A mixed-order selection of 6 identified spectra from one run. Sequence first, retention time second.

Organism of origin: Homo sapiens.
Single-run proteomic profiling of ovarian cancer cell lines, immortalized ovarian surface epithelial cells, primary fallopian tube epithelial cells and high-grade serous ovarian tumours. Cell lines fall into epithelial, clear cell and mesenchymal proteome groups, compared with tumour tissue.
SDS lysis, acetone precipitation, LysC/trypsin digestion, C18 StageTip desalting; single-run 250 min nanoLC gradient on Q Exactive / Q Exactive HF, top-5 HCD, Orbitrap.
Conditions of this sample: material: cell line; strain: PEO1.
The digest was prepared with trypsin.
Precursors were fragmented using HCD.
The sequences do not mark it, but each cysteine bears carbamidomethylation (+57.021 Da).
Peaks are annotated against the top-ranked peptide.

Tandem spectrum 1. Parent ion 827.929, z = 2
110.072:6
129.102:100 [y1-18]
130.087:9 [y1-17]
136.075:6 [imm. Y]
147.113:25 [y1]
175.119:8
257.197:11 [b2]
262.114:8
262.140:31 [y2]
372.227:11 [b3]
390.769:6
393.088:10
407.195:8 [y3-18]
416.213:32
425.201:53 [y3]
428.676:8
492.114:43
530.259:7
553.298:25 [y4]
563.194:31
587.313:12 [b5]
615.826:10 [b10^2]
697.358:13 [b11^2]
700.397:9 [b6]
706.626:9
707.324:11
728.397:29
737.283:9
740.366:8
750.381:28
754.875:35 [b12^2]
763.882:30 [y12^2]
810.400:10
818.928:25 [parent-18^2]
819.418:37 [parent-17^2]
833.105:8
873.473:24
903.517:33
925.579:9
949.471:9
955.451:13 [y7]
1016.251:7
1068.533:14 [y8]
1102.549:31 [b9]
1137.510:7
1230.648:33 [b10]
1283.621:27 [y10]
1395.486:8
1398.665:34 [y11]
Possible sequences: {"KKDSQICELKYDK": 0.99}
Recorded at 57.1 min

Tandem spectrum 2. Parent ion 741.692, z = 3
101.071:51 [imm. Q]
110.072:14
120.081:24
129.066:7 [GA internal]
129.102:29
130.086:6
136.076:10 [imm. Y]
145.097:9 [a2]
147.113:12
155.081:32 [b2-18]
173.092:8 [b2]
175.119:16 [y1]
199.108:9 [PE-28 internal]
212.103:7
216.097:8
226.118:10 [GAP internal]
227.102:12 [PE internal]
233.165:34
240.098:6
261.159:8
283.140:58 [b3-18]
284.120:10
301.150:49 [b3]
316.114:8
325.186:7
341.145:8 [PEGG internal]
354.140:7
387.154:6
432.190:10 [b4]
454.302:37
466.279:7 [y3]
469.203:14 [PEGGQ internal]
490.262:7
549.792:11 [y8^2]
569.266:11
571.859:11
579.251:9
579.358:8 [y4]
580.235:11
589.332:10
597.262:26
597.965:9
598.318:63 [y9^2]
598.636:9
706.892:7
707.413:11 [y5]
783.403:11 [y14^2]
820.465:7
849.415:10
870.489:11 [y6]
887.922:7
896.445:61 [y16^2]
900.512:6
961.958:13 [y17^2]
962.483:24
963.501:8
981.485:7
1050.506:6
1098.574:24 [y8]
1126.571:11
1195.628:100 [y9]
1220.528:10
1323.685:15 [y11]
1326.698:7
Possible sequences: {"ATQMPEGGQGAPPMYQLYKR": 0.99}
Recorded at 153.9 min

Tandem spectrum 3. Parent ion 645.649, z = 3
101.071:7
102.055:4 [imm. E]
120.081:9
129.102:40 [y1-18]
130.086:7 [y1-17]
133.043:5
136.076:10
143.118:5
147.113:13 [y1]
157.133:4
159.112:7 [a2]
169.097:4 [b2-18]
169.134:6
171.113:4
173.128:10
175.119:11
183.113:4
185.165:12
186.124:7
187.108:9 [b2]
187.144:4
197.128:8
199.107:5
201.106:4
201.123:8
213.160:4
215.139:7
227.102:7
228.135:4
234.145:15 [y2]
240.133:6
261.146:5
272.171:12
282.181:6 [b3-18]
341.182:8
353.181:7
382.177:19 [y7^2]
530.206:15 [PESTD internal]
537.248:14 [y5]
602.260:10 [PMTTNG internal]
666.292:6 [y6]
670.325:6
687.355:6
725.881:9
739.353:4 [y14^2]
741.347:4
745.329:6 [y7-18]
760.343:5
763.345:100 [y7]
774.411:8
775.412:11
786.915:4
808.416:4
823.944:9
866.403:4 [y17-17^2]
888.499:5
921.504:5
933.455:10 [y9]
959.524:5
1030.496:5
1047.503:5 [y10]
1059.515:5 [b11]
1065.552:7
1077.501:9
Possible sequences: {"VSLSAPMTTNGLPESTDSK": 0.99}
Recorded at 162.5 min

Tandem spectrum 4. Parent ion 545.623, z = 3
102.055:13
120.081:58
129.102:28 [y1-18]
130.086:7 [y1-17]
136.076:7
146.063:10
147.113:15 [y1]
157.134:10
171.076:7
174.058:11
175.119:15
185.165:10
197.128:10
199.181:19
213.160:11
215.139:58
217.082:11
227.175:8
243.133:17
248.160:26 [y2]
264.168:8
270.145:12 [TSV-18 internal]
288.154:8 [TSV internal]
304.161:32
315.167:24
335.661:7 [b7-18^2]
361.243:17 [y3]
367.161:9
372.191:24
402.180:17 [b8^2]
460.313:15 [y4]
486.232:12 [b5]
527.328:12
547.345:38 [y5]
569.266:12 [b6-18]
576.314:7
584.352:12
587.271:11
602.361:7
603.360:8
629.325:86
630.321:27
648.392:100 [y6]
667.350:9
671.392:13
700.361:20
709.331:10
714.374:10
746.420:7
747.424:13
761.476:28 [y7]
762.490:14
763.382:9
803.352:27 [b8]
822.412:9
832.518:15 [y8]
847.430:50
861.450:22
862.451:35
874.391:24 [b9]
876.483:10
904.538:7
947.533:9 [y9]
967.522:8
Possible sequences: {"DGKNATTDALTSVLTK": 0.99}
Recorded at 160.8 min

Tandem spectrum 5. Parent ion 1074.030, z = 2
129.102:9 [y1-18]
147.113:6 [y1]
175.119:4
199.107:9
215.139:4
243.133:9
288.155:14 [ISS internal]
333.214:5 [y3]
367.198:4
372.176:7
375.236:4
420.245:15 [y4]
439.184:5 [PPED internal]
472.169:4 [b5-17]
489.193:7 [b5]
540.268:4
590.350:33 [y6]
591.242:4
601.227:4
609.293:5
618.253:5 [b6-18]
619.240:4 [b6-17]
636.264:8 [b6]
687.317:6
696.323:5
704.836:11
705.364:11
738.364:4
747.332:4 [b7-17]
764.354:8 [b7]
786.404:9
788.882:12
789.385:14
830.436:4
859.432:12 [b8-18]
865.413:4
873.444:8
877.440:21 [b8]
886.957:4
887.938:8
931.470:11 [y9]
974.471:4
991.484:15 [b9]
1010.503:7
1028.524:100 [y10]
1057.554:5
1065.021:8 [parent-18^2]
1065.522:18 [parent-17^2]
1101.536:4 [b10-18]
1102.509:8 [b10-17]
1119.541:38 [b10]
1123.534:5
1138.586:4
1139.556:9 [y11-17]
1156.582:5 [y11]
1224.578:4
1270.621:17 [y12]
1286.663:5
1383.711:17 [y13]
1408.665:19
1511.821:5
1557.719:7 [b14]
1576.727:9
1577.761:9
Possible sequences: {"TGSNEFKLNQPPEDGISSVK": 0.99}
Recorded at 142.0 min

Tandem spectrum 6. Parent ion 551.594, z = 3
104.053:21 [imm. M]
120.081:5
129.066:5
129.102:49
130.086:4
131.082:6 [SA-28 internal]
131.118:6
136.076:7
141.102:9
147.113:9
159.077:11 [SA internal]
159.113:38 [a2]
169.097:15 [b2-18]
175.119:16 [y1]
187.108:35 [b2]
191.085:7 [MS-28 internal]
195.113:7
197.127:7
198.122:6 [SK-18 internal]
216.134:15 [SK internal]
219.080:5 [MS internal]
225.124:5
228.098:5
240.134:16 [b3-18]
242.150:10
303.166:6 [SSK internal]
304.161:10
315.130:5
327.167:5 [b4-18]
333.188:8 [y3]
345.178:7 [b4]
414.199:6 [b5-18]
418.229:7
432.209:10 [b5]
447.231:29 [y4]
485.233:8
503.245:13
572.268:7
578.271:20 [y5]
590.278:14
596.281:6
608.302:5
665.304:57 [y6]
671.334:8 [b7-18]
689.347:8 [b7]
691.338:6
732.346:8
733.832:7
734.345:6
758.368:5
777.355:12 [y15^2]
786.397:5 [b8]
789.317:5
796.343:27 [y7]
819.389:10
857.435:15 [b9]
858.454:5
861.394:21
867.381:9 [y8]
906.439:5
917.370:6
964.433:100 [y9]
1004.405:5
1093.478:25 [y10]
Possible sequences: {"VSASSKEPAMSMNSAR": 0.99}
Recorded at 75.0 min